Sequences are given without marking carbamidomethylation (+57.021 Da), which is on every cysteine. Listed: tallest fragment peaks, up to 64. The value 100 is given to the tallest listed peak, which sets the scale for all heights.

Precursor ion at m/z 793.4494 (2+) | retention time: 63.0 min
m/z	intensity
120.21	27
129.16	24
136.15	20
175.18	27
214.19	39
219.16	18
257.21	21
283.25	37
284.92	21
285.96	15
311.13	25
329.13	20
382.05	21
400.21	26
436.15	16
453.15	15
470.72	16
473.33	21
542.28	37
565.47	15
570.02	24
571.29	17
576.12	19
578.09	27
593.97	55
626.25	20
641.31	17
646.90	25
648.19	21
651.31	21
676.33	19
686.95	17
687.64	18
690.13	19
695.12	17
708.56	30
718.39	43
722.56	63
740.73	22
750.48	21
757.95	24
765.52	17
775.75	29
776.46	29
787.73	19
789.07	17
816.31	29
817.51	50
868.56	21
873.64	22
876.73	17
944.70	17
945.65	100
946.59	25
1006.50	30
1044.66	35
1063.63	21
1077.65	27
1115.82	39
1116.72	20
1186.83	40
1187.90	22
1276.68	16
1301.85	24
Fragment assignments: 175.18 y1, 214.19 b3, 257.21 a4, 400.21 b5, 453.15 b6-H2O, 473.33 y8++, 542.28 b7, 593.97 y11++, 641.31 b8, 686.95 y13++, 718.39 y6, 722.56 y14++, 757.95 y15++, 817.51 y7, 868.56 b10, 945.65 y8, 946.59 y8 M+1, 1044.66 y9, 1115.82 y10, 1116.72 y10 M+1, 1186.83 y11, 1187.90 y11 M+1, 1301.85 y12
Proposed sequence: AAAADAAVKVSETLLR
Estimated probability: 0.99
Lower-ranked matches: -
Molecular formula: C68H120N20O23 | Calculated monoisotopic mass: 1584.8835 Da | Error: +0.5 ppm | Matched intensity: 47% | Bond coverage: 11 of 15 | Protein's organism: Methylorubrum extorquens | Order not shown by the fragments: S11-L15

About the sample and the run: The sample was taken from Methylorubrum extorquens PA1. Sample conditions: strain: PA1; material: bacterial cells. Protease used: trypsin. Run on Orbitrap Fusion, fragmented with HCD. Low-resolution MS/MS; allow 0.5 m/z on fragment masses.